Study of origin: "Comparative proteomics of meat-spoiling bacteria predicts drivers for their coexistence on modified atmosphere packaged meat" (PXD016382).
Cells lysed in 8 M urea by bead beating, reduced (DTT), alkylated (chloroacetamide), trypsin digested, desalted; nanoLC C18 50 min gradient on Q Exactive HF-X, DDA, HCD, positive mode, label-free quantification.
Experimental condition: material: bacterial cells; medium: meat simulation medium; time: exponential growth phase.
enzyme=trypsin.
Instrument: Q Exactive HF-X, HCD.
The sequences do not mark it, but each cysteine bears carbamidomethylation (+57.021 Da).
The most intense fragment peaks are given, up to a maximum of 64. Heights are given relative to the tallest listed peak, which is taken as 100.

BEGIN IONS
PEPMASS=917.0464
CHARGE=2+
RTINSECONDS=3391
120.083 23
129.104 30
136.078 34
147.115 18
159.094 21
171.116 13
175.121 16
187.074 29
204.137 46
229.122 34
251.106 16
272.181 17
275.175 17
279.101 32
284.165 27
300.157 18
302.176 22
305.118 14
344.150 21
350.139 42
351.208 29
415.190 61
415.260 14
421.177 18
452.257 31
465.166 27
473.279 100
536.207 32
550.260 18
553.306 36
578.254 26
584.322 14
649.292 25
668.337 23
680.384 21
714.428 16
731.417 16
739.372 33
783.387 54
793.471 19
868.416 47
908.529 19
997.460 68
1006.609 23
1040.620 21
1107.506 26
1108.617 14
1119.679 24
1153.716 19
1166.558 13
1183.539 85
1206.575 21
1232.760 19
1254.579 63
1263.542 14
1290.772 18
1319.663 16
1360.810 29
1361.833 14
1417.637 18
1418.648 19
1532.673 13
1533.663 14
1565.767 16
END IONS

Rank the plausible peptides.
STLLQHLNVILQPTAGK (99%)

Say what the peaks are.
129.104 y1-H2O; 147.115 y1; 204.137 y2; 275.175 y3; 284.165 b3-H2O; 302.176 b3; 415.260 b4; 473.279 y5; 680.384 b6; 714.428 y7; 793.471 b7; 908.529 prec-NH3²⁺; 1040.620 y10; 1119.679 b10; 1153.716 y11; 1232.760 b11; 1290.772 y12; 1360.810 b12
Further peaks fit a co-eluting peptide: ADIDYAWEEADTTFGK (2+, m/z 916.42): 187.074 b2; 351.208 y3; 415.190 b4; 452.257 y4; 553.306 y5; 578.254 b5; 649.292 b6; 668.337 y6; 739.372 y7; 868.416 y8; 997.460 y9; 1183.539 y10; 1254.579 y11; 1532.673 y13